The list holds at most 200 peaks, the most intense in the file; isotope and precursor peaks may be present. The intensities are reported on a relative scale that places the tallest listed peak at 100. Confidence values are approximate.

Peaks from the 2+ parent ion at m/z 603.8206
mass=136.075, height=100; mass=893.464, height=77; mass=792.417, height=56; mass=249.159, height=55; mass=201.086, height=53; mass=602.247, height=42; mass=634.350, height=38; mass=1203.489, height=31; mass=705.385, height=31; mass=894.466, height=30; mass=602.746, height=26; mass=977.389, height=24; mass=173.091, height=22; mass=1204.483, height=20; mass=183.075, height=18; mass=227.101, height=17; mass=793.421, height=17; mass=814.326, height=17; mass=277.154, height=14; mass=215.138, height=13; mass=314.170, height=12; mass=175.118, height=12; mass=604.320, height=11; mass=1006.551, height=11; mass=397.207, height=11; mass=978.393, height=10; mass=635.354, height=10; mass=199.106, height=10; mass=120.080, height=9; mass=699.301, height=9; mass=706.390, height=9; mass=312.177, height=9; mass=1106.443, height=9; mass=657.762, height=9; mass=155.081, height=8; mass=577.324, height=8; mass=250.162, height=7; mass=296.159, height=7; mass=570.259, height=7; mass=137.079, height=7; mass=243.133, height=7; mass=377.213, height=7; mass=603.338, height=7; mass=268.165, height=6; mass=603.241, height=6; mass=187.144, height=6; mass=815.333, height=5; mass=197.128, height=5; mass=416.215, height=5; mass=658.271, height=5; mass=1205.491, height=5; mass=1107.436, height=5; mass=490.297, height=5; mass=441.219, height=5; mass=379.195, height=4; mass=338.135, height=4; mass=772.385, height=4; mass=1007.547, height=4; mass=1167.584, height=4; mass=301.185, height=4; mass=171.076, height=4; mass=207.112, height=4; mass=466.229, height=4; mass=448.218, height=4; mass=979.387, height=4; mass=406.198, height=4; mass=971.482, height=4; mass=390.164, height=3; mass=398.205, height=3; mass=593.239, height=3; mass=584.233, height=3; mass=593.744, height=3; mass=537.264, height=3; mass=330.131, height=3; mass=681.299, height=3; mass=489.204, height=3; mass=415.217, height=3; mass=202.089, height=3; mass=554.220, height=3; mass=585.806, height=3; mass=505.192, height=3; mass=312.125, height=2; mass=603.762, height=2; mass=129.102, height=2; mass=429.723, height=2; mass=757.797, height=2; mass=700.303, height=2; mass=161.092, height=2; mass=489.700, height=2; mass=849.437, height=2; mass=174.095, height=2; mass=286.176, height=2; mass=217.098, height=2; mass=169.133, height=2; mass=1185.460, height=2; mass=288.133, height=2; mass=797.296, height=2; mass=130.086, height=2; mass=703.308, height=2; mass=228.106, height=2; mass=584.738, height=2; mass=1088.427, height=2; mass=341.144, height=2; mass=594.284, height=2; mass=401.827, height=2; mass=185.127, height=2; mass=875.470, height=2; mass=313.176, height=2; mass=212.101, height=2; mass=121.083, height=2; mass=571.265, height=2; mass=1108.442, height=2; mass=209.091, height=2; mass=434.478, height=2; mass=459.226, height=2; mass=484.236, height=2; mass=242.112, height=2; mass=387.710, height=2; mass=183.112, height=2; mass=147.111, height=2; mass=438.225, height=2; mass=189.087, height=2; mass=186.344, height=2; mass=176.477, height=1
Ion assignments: 161.092 -> internal-TS-CO, 171.076 -> internal-TS-H2O, 173.091 -> a2, 174.095 -> a2 13C, 175.118 -> y1, 183.075 -> b2-H2O, 185.127 -> internal-AI, 187.144 -> internal-IT-CO, 189.087 -> internal-TS, 197.128 -> internal-IT-H2O, 201.086 -> b2, 202.089 -> b2 13C, 215.138 -> internal-IT, 286.176 -> a3, 296.159 -> b3-H2O, 314.170 -> b3, 377.213 -> y3, 387.710 -> y8-H2O²⁺, 397.207 -> b4-H2O, 415.217 -> b4, 484.236 -> b5-H2O, 490.297 -> y4, 577.324 -> y5, 634.350 -> y6, 635.354 -> y6 13C, 705.385 -> y7, 706.390 -> y7 13C, 792.417 -> y8, 793.421 -> y8 13C, 893.464 -> y9, 894.466 -> y9 13C, 1006.551 -> y10, 1007.547 -> y10 13C
Matches:
1. EAITSAGSITTR (prob. 99%)
Modifications: none
Monoisotopic mass: 1205.6252 Da
Share of listed intensity explained: 42%
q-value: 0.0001
Protein match: Winged helix-turn-helix domain-containing protein (CELE_H14E04.2, H2L0A6)
Residues: 324-335
Protein's organism: Caenorhabditis elegans
Measured neutral mass: 1205.627 Da
Order not fixed by the main ion series: E1-A2

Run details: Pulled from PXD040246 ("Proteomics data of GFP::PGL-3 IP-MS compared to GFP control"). The analysed material came from Caenorhabditis elegans. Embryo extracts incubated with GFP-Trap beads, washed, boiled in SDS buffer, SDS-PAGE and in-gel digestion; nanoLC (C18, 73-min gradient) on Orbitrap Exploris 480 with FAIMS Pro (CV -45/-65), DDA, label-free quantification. Experimental condition: material: embryos; treatment: heat stress (26 °C); extract: GFP-Trap immunoprecipitation. Protein digestion was performed with trypsin. Instrument: Orbitrap Exploris 480 (fragmentation by HCD).